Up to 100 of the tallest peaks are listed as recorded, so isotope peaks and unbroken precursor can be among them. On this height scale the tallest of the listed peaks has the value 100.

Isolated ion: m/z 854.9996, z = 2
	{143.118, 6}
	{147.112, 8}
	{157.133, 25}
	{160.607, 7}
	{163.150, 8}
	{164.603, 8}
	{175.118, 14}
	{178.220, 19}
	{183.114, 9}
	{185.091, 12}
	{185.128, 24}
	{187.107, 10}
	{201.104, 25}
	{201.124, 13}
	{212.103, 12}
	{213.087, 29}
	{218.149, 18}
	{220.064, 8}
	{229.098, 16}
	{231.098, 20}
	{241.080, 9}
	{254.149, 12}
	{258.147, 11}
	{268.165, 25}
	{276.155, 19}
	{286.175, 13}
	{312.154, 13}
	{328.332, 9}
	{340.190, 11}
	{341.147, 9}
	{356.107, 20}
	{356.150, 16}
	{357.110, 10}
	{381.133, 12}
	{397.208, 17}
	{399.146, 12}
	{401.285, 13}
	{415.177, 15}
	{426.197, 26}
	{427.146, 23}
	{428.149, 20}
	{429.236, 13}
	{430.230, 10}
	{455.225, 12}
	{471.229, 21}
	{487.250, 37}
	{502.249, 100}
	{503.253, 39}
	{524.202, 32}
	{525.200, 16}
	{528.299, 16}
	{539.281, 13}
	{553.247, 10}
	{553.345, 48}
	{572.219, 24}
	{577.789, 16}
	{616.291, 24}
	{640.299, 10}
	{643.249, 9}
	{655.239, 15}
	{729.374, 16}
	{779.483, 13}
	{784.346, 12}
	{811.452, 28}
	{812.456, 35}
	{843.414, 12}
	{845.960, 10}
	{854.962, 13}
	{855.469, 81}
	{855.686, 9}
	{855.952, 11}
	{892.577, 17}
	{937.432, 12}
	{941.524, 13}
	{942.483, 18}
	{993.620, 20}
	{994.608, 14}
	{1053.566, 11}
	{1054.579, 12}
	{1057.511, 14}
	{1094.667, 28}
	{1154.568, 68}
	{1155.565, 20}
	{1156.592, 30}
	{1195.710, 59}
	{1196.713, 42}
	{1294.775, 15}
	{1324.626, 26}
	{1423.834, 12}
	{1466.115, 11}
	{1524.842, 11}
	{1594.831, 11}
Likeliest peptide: AITEVTTTLQHILIR
Probability: 0.99
Modified residues: none; Formula: C76H133N21O23; Theoretical neutral mass: 1707.9883 Da; Error: -2.1 ppm; Explained intensity: 19%; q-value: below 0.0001; Protein match: FERM, ARHGEF and pleckstrin domain-containing protein 2 (FARP2, O94887); Protein positions: 715-729; Taxon: Homo sapiens; Order taken from the database: A1-I2, Q10-I12
Matched peaks:
157.133  a_2
175.118  y_1
185.128  b_2
268.165  b_3-H2O
286.175  b_3
397.208  b_4-H2O
401.285  y_3
779.483  y_6
892.577  y_7
993.620  y_8
1094.667  y_9
1195.710  y_10
1196.713  y_10 M+1
1294.775  y_11
1423.834  y_12

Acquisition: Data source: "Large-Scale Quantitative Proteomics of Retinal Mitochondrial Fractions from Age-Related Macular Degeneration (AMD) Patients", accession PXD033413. The analysed material came from Homo sapiens. The sample: material: retinal pigment epithelium, organelle-enriched fraction; clinical group: early AMD (Minnesota Grading System stage 2). Protease for the digest: trypsin. Acquired on Orbitrap Fusion Lumos.